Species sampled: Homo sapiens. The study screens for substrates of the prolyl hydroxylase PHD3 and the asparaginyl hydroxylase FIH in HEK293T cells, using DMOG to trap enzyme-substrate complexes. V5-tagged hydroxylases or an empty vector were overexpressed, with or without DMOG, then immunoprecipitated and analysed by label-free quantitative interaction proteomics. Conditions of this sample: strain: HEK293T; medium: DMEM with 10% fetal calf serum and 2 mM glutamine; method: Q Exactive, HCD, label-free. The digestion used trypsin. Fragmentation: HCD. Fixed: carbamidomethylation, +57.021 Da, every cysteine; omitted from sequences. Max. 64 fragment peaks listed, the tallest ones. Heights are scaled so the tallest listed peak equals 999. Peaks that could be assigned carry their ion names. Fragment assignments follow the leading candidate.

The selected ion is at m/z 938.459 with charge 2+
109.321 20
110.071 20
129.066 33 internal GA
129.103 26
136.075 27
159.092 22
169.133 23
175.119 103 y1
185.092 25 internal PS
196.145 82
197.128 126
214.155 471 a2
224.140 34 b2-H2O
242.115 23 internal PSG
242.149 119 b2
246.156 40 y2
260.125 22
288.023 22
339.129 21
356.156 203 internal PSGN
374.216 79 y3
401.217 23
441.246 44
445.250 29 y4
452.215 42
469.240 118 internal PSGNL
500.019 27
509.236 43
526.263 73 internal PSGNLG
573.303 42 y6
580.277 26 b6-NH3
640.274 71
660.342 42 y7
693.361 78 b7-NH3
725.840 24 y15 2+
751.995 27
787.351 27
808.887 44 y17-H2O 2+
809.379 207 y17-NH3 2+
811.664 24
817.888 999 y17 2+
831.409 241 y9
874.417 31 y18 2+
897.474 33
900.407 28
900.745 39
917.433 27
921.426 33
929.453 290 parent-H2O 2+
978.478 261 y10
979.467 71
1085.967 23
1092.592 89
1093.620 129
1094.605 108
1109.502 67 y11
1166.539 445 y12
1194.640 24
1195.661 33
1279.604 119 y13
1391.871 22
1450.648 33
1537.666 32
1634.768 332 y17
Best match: QIPSGNLGMFGNSGAAQAR, probability 0.99
PTMs: none
Calculated monoisotopic mass: 1874.9057 Da
Species: Homo sapiens
Residues whose order the peaks leave open: P3-S4, G5-N6, G11-N12, G14-A15